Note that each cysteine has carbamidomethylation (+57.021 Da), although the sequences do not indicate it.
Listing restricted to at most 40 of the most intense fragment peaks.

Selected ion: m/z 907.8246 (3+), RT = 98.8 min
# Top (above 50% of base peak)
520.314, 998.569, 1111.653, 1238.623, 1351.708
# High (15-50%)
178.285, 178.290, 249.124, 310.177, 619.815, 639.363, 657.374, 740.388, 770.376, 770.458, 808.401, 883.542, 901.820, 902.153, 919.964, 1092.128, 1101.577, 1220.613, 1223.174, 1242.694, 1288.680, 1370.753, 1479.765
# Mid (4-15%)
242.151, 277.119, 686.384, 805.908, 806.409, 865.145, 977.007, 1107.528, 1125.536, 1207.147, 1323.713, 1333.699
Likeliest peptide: EFFDLRPYGLIQMLDLLHPIYK
Confidence in the match: 99%
Modified residues: none
Molecular formula: C131H197N29O32S
Calculated mass: 2720.4400 Da
Mass error: +4.4 ppm
Cleavages seen: 14 of 21
Species: Escherichia coli
Measured neutral mass: 2720.452 Da
Order not fixed by the main ion series: E1-F2, F3-D4, L5-R6, P7-G9, P19-I20, Y21-K22
What each peak is: y4+ 520.314 | y8+ 998.569 | b10+ 1238.623 | b11+ 1351.708 | y9+ 1111.653 | precursor-NH3+++ 902.153 | y5+ 657.374 | b12++ 740.388 | y10+ 1242.694 | b18++ 1101.577 | y2+ 310.177 | a2+ 249.124 | y7+ 883.542 | b10-H2O+ 1220.613 | b15++ 919.964 | y20++ 1223.174 | y11+ 1370.753 | y6+ 770.458 | b12+ 1479.765 | precursor-H2O+++ 901.820 | b10++ 619.815 | y18++ 1092.128 | b6+ 808.401 | b9+ 1125.536 | b13++ iso1 806.409 | a11+ 1323.713 | int(IQ) 242.151 | b9-H2O+ 1107.528 | b13++ 805.908 | b11-H2O+ 1333.699 | b2+ 277.119

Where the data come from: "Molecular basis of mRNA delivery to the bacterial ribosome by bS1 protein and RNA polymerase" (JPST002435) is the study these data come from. This sample is of Escherichia coli origin. Conditions of this sample: fraction: peptide SEC fraction 7. Proteolysis was carried out with trypsin. Setup: Orbitrap Fusion Lumos, HCD.